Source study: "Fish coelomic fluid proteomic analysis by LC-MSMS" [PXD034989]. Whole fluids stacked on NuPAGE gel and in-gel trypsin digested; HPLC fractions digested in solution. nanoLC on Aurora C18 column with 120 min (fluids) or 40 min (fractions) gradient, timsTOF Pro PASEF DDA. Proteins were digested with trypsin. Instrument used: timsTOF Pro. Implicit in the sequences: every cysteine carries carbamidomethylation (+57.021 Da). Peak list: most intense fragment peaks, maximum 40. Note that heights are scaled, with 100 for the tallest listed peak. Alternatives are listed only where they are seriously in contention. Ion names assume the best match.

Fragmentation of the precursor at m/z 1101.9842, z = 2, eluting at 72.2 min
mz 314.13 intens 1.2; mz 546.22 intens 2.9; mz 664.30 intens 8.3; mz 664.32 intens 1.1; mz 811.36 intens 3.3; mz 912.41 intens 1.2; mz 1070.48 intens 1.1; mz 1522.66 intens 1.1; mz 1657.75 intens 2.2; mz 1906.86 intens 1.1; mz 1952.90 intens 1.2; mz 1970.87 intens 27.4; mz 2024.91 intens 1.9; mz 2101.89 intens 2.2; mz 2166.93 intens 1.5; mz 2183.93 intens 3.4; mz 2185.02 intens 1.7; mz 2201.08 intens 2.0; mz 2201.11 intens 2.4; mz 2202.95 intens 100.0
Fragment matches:
mz,ion
664.30,y6
811.36,y7 +F
912.41,y8 +T
1657.75,y15
1970.87,y18 +PTD
2101.89,y19 +M
546.22,b5
1906.86,y18-CH4SO
2202.95,prec
314.13,int. PTD
Candidate: TMPTDPLDSTMTTFPGSM[Oxidation]EK
Estimated probability: 90%
PTMs: oxidation on M18
Theoretical neutral mass: 2201.9531 Da
Bonds covered: 6 of 19
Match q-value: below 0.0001
Source protein: Saxitoxin and tetrodotoxin-binding protein 1-like (LOC116064680, A0A8C9ZCQ8)